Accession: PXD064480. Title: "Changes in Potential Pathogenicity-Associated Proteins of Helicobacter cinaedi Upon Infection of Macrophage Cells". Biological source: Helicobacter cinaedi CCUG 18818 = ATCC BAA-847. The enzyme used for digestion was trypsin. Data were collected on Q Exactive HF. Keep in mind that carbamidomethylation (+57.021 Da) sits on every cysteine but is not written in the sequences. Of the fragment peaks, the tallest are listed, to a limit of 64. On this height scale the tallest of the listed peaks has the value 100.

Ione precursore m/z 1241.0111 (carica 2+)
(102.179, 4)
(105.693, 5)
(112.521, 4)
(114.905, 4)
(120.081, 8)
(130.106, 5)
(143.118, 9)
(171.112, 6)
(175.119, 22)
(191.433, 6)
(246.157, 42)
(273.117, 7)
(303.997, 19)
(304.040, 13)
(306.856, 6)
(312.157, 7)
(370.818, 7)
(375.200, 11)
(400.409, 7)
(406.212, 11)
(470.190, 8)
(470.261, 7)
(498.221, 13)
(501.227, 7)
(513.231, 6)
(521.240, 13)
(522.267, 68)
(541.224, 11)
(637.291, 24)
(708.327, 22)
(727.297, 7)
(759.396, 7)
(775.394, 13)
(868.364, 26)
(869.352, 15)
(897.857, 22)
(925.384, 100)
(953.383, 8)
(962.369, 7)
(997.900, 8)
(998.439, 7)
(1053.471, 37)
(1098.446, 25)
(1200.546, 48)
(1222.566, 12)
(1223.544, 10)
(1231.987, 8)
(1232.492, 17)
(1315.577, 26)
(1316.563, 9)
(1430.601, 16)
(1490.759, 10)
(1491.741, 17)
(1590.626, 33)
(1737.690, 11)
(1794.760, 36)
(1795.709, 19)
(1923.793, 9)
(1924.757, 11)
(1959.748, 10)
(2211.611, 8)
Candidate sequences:
#1 GLDSNAEGFCDDFKGCADFEAR | high, 99%
Calculated mass: 2480.0009 Da; Mass error: +2.7 ppm; Explained intensity: 69%; Backbone bonds with an ion: 19 of 21; Source protein: GMP synthase [glutamine-hydrolyzing] (guaA, A0AAI8MMW1); Protein positions: 240-261; Protein's organism: Helicobacter cinaedi; Order not fixed by the main ion series: G1-L2, S4-N5
Peak identities:
(102.179, 4) ?
(105.693, 5) ?
(112.521, 4) ?
(114.905, 4) ?
(120.081, 8) F immonium
(130.106, 5) ?
(143.118, 9) a2
(171.112, 6) b2
(175.119, 22) y1
(191.433, 6) ?
(246.157, 42) y2
(273.117, 7) internal SNA
(303.997, 19) ?
(304.040, 13) ?
(306.856, 6) ?
(312.157, 7) ?
(370.818, 7) ?
(375.200, 11) y3
(400.409, 7) ?
(406.212, 11) ?
(470.190, 8) b5-NH3
(470.261, 7) ?
(498.221, 13) ?
(501.227, 7) ?
(513.231, 6) ?
(521.240, 13) ?
(522.267, 68) y4
(541.224, 11) b6-NH3
(637.291, 24) y5
(708.327, 22) y6
(727.297, 7) b8-NH3
(759.396, 7) ?
(775.394, 13) ?
(868.364, 26) y7
(869.352, 15) y14²⁺
(897.857, 22) y15²⁺
(925.384, 100) y8
(953.383, 8) y16-H2O²⁺
(962.369, 7) y16²⁺
(997.900, 8) y17²⁺
(998.439, 7) ?
(1053.471, 37) y9
(1098.446, 25) y19²⁺
(1200.546, 48) y10
(1222.566, 12) ?
(1223.544, 10) ?
(1231.987, 8) p-H2O²⁺
(1232.492, 17) p-NH3²⁺
(1315.577, 26) y11
(1316.563, 9) ?
(1430.601, 16) y12
(1490.759, 10) ?
(1491.741, 17) ?
(1590.626, 33) y13
(1737.690, 11) y14
(1794.760, 36) ?
(1795.709, 19) ?
(1923.793, 9) y16
(1924.757, 11) ?
(1959.748, 10) b18
(2211.611, 8) ?